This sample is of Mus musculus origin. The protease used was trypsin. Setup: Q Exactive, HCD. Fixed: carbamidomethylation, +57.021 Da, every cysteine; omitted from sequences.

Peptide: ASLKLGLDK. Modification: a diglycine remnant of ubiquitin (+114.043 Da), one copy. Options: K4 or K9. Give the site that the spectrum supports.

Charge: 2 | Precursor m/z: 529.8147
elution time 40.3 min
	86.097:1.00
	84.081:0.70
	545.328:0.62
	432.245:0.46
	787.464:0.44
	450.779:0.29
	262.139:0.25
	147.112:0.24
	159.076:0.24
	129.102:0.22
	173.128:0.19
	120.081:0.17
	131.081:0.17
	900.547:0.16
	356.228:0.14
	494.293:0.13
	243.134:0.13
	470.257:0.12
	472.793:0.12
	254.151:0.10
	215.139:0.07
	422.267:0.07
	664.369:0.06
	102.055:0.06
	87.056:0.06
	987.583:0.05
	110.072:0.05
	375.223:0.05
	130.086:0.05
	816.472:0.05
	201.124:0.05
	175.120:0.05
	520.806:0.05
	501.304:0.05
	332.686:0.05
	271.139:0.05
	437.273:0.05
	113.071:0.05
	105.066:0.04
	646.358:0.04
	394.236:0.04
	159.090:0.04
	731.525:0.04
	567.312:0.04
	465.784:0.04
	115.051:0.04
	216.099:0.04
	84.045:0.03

The modification is on K4: ASLK[GG]LGLDK. A fit to y2 at 262.139, y4 at 432.245 and y5 at 545.328 is obtained with K4 and not with K9.

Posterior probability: 99%
Peak identities:
| m/z | ion |
|---|---|
| 84.081 | imm K-NH3 |
| 86.097 | imm L/I |
| 129.102 | y1-H2O |
| 130.086 | y1-NH3 |
| 131.081 | a2 |
| 147.112 | y1 |
| 159.076 | b2 |
| 173.128 | internal SL-CO |
| 201.124 | internal SL |
| 254.151 | b3-H2O |
| 262.139 | y2 |
| 356.228 | internal LK[GG] |
| 375.223 | y3 |
| 394.236 | y6++ |
| 432.245 | y4 |
| 450.779 | y7++ |
| 494.293 | y8++ |
| 520.806 | prec-H2O++ |
| 545.328 | y5 |
| 787.464 | y6 |
| 900.547 | y7 |
| 987.583 | y8 |